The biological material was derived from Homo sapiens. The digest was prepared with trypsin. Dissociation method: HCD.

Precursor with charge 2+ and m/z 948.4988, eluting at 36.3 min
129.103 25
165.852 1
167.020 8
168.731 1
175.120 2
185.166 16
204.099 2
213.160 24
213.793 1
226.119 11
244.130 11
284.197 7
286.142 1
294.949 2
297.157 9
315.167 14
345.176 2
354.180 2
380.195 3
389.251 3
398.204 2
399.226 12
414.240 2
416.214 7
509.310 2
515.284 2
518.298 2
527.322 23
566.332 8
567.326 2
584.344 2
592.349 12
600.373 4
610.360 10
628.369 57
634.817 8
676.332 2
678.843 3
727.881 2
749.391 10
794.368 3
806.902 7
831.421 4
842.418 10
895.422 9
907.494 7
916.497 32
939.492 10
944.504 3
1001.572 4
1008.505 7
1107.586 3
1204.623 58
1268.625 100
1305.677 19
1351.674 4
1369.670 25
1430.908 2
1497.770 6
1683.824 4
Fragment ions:
175.120 → y1 +R
389.251 → y3 +IT
518.298 → y4 +E
794.368 → y6 +M[Oxidation]E
895.422 → y7 +T
1008.505 → y8 +L
1268.625 → y10 +PY
634.817 → y10²⁺
1369.670 → y11 +T
1497.770 → y12 +K
749.391 → y12²⁺
806.902 → y13²⁺ +D
1683.824 → y14 +A
842.418 → y14²⁺
213.160 → b2 +IV
284.197 → b3 +A
399.226 → b4 +D
527.322 → b5 +K
628.369 → b6 +T
1001.572 → b9 +PYL
831.421 → y7-CH4SO
944.504 → y8-CH4SO
1204.623 → y10-CH4SO
1305.677 → y11-CH4SO
1351.674 → y11-H2O
676.332 → y11-H2O²⁺
509.310 → b5-H2O
610.360 → b6-H2O
185.166 → a2
600.373 → a6
916.497 → prec-CH4SO²⁺
939.492 → prec-H2O²⁺
244.130 → internal-DK
286.142 → internal-VAD
315.167 → internal-ADK
345.176 → internal-DKT
414.240 → internal-VADK
416.214 → internal-ADKT
Match: IVADKTPYLTM[Oxidation]EEITR - 0.99
Modified residues: oxidation on M11
Elemental formula: C83H138N20O28S
Theoretical neutral mass: 1894.9710 Da
Share of listed intensity explained: 83%
Backbone bonds with an ion: 11 of 15
Protein match: Protein THEMIS (THEMIS, Q8N1K5)
Residues: 88-103